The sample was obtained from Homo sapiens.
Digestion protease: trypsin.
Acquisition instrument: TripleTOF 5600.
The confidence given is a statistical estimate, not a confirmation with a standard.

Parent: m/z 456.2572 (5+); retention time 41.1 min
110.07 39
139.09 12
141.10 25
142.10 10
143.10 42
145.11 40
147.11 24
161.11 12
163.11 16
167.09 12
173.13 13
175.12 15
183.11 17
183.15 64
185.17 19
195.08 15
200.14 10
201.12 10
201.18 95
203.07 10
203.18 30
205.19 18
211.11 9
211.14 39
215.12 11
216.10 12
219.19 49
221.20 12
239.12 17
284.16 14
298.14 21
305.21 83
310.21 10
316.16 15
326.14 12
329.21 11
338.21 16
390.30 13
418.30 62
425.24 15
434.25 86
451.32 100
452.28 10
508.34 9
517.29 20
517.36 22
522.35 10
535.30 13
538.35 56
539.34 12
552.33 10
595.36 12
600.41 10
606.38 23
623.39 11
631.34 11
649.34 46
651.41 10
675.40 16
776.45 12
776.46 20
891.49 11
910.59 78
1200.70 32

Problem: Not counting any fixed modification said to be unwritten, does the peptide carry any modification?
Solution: Yes. Reportable: an iTRAQ 8-plex tag on the N-terminus and an iTRAQ 8-plex tag on K15.

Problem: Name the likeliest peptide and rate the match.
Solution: (itraq8)-ETNLDSLPLVDTHSK(itraq8) [very high, 99%]

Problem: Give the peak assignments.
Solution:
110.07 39 imm(H)
139.09 12 ?
141.10 25 ?
142.10 10 ?
143.10 42 ?
145.11 40 ?
147.11 24 ?
161.11 12 ?
163.11 16 ?
167.09 12 ?
173.13 13 ?
175.12 15 ?
183.11 17 ?
183.15 64 ?
185.17 19 ?
195.08 15 ?
200.14 10 ?
201.12 10 ?
201.18 95 ?
203.07 10 ?
203.18 30 ?
205.19 18 ?
211.11 9 ?
211.14 39 ?
215.12 11 ?
216.10 12 ?
219.19 49 ?
221.20 12 ?
239.12 17 ?
284.16 14 ?
298.14 21 ?
305.21 83 tag ion
310.21 10 ?
316.16 15 ?
326.14 12 int. THS
329.21 11 y(3)-H2O^2
338.21 16 y(3)^2
390.30 13 ?
418.30 62 ?
425.24 15 int. PLVD
434.25 86 b(1)
451.32 100 y(1)
452.28 10 ?
508.34 9 ?
517.29 20 b(2)-H2O
517.36 22 ?
522.35 10 ?
535.30 13 b(2)
538.35 56 y(2)
539.34 12 ?
552.33 10 y(7)^2
595.36 12 ?
600.41 10 ?
606.38 23 ?
623.39 11 ?
631.34 11 b(3)-H2O
649.34 46 b(3)
651.41 10 ?
675.40 16 y(3)
776.45 12 ?
776.46 20 y(4)
891.49 11 y(5)
910.59 78 ?
1200.70 32 y(8)